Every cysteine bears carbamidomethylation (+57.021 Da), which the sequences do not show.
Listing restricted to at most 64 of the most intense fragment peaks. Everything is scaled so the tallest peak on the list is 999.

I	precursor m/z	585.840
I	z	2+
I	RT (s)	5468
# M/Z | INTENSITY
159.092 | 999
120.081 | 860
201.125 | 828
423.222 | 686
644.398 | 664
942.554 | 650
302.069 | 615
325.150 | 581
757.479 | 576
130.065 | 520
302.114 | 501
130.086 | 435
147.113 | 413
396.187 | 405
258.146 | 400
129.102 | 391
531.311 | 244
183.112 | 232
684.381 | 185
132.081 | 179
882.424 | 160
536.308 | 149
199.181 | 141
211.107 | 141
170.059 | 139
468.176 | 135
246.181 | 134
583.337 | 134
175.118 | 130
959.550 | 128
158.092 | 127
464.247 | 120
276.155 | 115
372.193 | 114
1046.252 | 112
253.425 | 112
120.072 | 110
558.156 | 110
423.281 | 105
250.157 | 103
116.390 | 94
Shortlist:
- EVNALLGDIVK	99%
Modified residues: none; Calculated monoisotopic mass: 1169.6656 Da; Intensity explained: 42%; Cleavages seen: 6 of 10; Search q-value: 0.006; Observed mass: 1169.665 Da; Order not shown by the fragments: E1-V2, N3-A4, G7-I9
Fragment annotation: 129.102 [y1-H2O], 130.086 [y1-NH3], 147.113 [y1], 201.125 [a2], 211.107 [b2-H2O], 246.181 [y2], 325.150 [b3-H2O], 396.187 [b4-H2O], 531.311 [y5], 644.398 [y6], 757.479 [y7], 942.554 [y9]

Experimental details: Sample details: organism: Liquorilactobacillus hordei; strain: TMW 1.1822; material: whole culture cells; treatment: none (single culture); time: 10 hour; medium: water kefir medium. Protein cleavage by trypsin. Acquisition details: instrument Q Exactive HF, fragmentation HCD.